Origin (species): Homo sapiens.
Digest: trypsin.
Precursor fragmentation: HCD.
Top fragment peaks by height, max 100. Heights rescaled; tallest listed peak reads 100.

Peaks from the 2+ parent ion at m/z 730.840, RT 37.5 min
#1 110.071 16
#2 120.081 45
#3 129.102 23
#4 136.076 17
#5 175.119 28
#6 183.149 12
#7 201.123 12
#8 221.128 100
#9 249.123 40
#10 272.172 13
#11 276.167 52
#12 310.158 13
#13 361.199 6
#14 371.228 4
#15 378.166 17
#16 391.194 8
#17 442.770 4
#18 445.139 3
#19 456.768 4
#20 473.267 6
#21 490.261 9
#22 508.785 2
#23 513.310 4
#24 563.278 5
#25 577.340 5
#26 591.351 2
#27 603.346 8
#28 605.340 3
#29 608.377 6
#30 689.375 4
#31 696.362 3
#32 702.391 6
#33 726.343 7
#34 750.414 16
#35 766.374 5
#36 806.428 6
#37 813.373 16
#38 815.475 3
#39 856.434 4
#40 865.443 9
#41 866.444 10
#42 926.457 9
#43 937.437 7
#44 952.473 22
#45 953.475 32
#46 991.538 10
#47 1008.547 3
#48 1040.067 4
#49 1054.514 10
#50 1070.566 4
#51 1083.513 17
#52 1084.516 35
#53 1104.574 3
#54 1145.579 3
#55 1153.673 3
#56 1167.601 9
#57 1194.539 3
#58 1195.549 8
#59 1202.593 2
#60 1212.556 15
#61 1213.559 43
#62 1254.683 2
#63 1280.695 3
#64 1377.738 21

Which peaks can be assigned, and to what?
175.119 (y1 +R); 276.167 (y2 +T); 391.194 (y3 +D); 490.261 (y4 +V); 603.346 (y5 +I); 750.414 (y6 +F); 865.443 (y7 +D); 952.473 (y8 +S); 1083.513 (y9 +M); 1212.556 (y10 +E); 249.123 (b2 +TF); 378.166 (b3 +E); 1194.539 (y10-H2O); 221.128 (a2); 120.081 (imm(F)); 866.444 (y7 isotope)

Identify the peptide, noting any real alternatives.
TFEMSDFIVDTR
Match probability: 0.99